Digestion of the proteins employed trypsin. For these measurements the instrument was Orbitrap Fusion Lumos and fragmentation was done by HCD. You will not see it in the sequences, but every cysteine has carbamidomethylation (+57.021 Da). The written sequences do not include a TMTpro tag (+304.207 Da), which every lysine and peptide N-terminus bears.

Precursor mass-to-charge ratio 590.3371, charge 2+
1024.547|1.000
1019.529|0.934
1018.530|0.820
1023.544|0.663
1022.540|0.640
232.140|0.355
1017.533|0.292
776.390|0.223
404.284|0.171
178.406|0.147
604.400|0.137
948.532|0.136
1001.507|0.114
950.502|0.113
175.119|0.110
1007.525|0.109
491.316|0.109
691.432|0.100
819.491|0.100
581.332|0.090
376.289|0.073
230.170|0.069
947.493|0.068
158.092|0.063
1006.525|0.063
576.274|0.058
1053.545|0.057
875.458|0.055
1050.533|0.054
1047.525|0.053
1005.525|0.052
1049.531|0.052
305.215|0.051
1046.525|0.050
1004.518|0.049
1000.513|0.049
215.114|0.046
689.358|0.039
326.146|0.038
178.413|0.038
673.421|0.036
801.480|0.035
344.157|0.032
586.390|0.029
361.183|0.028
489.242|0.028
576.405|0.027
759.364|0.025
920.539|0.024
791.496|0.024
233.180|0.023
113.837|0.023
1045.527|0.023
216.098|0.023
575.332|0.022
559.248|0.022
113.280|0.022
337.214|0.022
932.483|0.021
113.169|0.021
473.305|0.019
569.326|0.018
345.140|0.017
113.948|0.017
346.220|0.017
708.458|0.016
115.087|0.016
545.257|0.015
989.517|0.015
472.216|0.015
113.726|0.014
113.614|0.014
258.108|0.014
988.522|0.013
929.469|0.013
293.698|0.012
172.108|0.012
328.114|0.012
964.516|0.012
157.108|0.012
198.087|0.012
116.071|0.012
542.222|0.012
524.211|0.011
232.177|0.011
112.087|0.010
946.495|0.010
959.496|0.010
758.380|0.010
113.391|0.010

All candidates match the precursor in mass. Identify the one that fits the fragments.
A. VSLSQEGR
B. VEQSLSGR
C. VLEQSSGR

A; VSLSQEGR.

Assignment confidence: very strong
Ions assigned:
232.140	y2+
776.390	y7+
404.284	b1+
604.400	b3+
948.532	b6+
175.119	y1+
491.316	b2+
691.432	b4+
819.491	b5+
581.332	prec-H2O++
376.289	a1+
158.092	y1-NH3+
576.274	y5+
305.215	tag ion
215.114	y2-NH3+
689.358	y6+
673.421	b4-H2O+
801.480	b5-H2O+
344.157	y3-NH3+
586.390	b3-H2O+
361.183	y3+
489.242	y4+
576.405	a3+
759.364	y7-NH3+
920.539	a6+
791.496	a5+
559.248	y5-NH3+
473.305	b2-H2O+
345.140	SQE internal
989.517	b7-NH3+ isotope
472.216	y4-NH3+
988.522	b7-NH3+
157.108	y1-H2O+
112.087	Imm-R-NH3
758.380	y7-H2O+